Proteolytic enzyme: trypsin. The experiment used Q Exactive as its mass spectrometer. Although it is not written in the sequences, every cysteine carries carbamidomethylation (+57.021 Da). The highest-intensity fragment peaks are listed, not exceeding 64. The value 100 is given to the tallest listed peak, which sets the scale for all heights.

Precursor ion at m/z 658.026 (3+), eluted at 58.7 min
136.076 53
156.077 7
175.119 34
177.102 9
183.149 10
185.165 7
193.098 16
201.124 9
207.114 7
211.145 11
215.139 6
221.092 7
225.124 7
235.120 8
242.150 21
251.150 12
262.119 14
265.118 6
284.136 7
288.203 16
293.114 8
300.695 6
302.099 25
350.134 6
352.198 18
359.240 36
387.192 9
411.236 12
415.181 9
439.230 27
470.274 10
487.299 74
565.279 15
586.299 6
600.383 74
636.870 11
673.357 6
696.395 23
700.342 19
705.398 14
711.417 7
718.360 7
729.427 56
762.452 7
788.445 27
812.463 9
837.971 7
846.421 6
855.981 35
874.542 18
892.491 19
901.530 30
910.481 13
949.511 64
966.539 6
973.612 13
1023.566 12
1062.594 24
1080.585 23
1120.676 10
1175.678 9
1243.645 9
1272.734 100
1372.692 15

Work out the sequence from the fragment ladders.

For precursor m/z 658.026 and charge 3+: neutral mass 1971.056 Da.

The y series is read from the C-terminus and starts from water plus a proton (19.018):
y1 175.119: +156.101 = R
y2 288.203: +113.084 = L/I
y3 359.240: +71.037 = A
y4 487.299: +128.059 = Q
y5 600.383: +113.084 = L/I
y6 729.427: +129.044 = E
y7 892.491: +163.064 = Y
y8 949.511: +57.020 = G
y9 1062.594: +113.083 = L/I
y10 1175.678: +113.084 = L/I
y11 1272.734: +97.056 = P
The whole peptide (MH+) lies 699.33 above the last y ion, matching an open gap

b fragments, read from the N-terminus, starting with one proton (1.007):
b 262.119: +261.112 = a mass that would fit F + N
b 700.342: +438.223 = an open gap
b 910.481: +210.139 = a mass that would fit L/I + P
b 1023.566: +113.085 = L/I
b 1080.585: +57.019 = G
b 1243.645: +163.060 = Y
b 1372.692: +129.047 = E

Partial sequence: [gap 261.112][gap 438.223]PLLGYELQALR. Read L as L or I.

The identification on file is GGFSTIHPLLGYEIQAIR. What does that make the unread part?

The gap of 261.112 is GGF, calculated 261.111.
The gap of 438.223 is STIH, calculated 438.223.
Whole peptide: calculated 1971.058 Da, measured 1971.056.

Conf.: 0.99
Peak labels: 136.076 imm(Y) | 175.119 y1+ | 183.149 int. PL-CO | 193.098 int. GY-CO | 211.145 int. PL | 215.139 int. TI | 221.092 int. GY | 235.120 int. HP | 242.150 int. IQ | 251.150 int. IH | 262.119 b3+ | 265.118 int. YE-CO | 288.203 y2+ | 293.114 int. YE | 300.695 y5++ | 350.134 int. GYE | 352.198 int. TIH | 359.240 y3+ | 439.230 int. STIH | 470.274 y4-NH3+ | 487.299 y4+ | 600.383 y5+ | 636.870 y11++ | 673.357 int. PLLGYE | 696.395 y12-H2O++ | 700.342 b7+ | 705.398 y12++ | 711.417 y6-H2O+ | 729.427 y6+ | 812.463 y14++ | 855.981 y15++ | 892.491 y7+ | 910.481 b9+ | 949.511 y8+ | 1023.566 b10+ | 1062.594 y9+ | 1080.585 b11+ | 1175.678 y10+ | 1243.645 b12+ | 1272.734 y11+ | 1372.692 b13+